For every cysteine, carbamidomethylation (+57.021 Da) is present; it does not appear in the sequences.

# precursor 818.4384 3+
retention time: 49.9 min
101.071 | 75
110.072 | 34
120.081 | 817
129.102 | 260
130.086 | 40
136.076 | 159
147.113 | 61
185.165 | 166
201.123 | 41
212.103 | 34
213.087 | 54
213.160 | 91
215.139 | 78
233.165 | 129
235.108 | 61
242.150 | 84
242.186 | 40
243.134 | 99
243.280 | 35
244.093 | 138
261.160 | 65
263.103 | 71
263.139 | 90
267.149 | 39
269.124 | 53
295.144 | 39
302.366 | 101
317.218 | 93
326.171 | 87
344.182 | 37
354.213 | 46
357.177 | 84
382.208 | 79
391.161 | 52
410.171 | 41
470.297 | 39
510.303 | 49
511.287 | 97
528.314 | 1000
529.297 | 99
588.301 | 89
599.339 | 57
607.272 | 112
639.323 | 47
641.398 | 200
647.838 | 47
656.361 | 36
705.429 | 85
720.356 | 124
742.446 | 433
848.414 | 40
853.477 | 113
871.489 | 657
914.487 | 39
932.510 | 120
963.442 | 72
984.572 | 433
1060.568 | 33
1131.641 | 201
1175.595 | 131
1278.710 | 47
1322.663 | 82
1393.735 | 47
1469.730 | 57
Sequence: VLKEEGYIQDFFIETLPNGLK
Chance of being right: 99%
Modifications: none
Monoisotopic mass: 2452.2890 Da
Matched intensity: 86%
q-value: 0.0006
Taxon: Legionella pneumophila
Stretches of unproven order: V1-L2, K3-E4, Y7-I8, P17-N18, G19-L20
Ion assignments: {"y5": 528.314, "imm. F": 120.081, "y8": 871.489, "y9": 984.572, "y7": 742.446, "y1-H2O": 129.102, "y10": 1131.641, "y6": 641.398, "a2": 185.165, "imm. Y": 136.076, "internal QD": 244.093, "b10": 1175.595, "internal FI-CO": 233.165, "b8": 932.510, "y8-H2O": 853.477, "internal IE": 243.134, "y5-NH3": 511.287, "y3": 317.218, "b2": 213.160, "b10^2+": 588.301, "internal IET-H2O": 326.171, "internal IQD": 357.177, "internal IQ": 242.150, "b11": 1322.663, "internal LPNG": 382.208, "internal TL": 215.139, "imm. Q": 101.071, "internal DF": 263.103, "internal FI": 261.160, "internal DF-CO": 235.108, "y1": 147.113, "b12": 1469.730, "b5": 599.339, "internal PNG": 269.124, "internal QDF": 391.161, "y11": 1278.710, "y12": 1393.735, "internal DFF": 410.171, "y1-NH3": 130.086, "y2-H2O": 242.186, "internal FF-CO": 267.149, "b4": 470.297, "internal FF": 295.144, "internal IET": 344.182, "b6": 656.361, "internal PN": 212.103, "b9": 1060.568}

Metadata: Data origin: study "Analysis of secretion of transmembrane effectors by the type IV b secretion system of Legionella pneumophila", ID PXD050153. The biological material was derived from Legionella pneumophila. Peptides were generated by digestion with trypsin. Peptides were fragmented with HCD and the spectra were recorded on Q Exactive.